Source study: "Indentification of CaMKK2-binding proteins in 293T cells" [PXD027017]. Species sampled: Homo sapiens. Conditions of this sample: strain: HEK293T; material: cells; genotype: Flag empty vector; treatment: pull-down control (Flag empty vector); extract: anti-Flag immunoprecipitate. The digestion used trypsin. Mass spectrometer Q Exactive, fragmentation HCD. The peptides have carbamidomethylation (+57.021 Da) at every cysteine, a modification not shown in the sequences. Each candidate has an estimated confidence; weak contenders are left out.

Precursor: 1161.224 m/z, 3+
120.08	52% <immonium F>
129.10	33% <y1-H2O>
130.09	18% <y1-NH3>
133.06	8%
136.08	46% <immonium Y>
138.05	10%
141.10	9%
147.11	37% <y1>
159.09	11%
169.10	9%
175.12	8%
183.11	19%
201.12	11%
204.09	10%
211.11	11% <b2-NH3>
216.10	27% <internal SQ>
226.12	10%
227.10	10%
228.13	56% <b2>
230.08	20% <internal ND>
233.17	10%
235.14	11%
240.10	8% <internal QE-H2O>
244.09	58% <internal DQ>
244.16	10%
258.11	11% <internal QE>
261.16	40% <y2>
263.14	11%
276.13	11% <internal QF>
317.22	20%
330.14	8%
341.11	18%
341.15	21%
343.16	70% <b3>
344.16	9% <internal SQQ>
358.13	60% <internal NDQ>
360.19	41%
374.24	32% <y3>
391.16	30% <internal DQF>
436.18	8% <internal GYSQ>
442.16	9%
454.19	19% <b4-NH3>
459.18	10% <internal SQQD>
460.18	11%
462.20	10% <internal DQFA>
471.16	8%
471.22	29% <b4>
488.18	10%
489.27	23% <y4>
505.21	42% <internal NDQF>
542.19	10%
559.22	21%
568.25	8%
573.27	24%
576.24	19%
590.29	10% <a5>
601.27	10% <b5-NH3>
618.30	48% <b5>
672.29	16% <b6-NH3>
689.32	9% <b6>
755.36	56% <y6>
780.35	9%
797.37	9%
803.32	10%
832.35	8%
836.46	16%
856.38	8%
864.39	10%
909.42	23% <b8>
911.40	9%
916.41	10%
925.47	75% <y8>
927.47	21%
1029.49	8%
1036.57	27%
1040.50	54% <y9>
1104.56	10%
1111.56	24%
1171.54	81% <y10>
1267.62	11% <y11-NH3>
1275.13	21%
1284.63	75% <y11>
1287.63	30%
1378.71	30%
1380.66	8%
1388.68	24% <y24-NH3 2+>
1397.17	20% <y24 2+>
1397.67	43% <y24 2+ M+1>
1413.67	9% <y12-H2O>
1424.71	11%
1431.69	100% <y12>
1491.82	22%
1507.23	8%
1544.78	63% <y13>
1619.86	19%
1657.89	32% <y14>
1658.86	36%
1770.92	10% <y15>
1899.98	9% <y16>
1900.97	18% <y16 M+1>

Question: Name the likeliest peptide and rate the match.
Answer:
#1 INDQFAGYSQQDSQELLLFLMDGLHEDLNK: very strong

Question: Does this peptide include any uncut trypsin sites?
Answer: None were missed.